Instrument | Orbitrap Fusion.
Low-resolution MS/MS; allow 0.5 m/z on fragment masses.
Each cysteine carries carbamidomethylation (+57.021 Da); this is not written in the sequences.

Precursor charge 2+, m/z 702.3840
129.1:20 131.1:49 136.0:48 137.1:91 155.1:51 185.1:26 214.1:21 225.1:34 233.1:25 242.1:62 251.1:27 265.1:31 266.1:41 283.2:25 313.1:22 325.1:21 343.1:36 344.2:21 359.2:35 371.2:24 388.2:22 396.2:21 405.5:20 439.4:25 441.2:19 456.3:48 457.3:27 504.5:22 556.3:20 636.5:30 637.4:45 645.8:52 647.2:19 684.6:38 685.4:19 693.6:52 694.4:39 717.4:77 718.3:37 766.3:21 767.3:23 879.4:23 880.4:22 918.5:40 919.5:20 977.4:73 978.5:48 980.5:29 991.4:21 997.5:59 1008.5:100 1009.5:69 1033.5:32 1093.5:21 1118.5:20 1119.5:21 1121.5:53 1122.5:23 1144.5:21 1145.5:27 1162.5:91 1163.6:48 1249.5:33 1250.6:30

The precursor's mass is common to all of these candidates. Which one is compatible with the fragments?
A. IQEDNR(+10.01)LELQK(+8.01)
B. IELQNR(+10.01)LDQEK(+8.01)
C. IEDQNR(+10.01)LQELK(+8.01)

Choose A, IQEDNR(+10.01)LELQK(+8.01). Count of matched b and y ions: 15 for A, 4 for B and 7 for C.

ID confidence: firm, 99%
What each peak is:
m/z 155.1: y1
m/z 283.2: y2
m/z 396.2: y3
m/z 918.5: y7
m/z 1033.5: y8
m/z 1162.5: y9
m/z 645.8: y10++
m/z 242.1: b2
m/z 371.2: b3
m/z 766.3: b6
m/z 879.4: b7
m/z 1008.5: b8
m/z 1121.5: b9
m/z 1249.5: b10
m/z 137.1: y1-H2O
m/z 265.1: y2-H2O
m/z 1144.5: y9-H2O
m/z 1145.5: y9-NH3
m/z 225.1: b2-NH3
m/z 991.4: b8-NH3
m/z 214.1: a2
m/z 343.1: a3
m/z 980.5: a8
m/z 1093.5: a9
m/z 693.6: p-H2O++
m/z 919.5: y7 13C
m/z 1009.5: b8 13C
m/z 1122.5: b9 13C
m/z 1163.6: y9 13C
m/z 1250.6: b10 13C